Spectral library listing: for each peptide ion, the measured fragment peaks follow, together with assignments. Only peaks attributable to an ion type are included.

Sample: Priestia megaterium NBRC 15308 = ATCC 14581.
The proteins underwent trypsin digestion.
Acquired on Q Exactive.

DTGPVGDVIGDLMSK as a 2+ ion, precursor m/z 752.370
129.102 [957] [y1-H2O]
130.086 [428] [y1-NH3]
147.113 [583] [y1]
199.072 [354] [b2-H2O]
234.145 [651] [y2]
254.150 [321] [int. GPV]
256.092 [345] [b3-H2O]
272.124 [589] [int. VGD]
365.184 [439] [y3]
369.177 [482] [int. PVGD]
385.207 [529] [int. GDVI]
478.269 [782] [y4]
650.317 [830] [y6]
763.399 [724] [y7]
862.469 [418] [y8]
1034.520 [1000] [y10]
Posterior probability: 0.99

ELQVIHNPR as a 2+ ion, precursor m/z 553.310
84.045 [549] [Imm-E-H2O]
86.097 [409] [Imm-L/I]
101.071 [677] [Imm-Q]
102.055 [83] [a1]
110.071 [266] [Imm-H]
112.087 [53] [Imm-R-NH3]
175.119 [244] [y1]
215.139 [534] [a2]
225.123 [331] [b2-H2O]
242.150 [121] [int. LQ]
243.133 [48] [b2]
251.150 [111] [int. IH]
252.109 [208] [int. HN]
272.171 [487] [y2]
318.681 [48] [y5^2+]
353.181 [779] [b3-H2O]
365.192 [102] [int. IHN]
369.186 [187] [y3-NH3]
371.192 [181] [b3]
386.214 [310] [y3]
423.731 [112] [y7-NH3^2+]
452.250 [56] [b4-H2O]
523.273 [1000] [y4]
636.356 [707] [y5]
735.426 [374] [y6]
863.477 [55] [y7]
Posterior probability: 0.99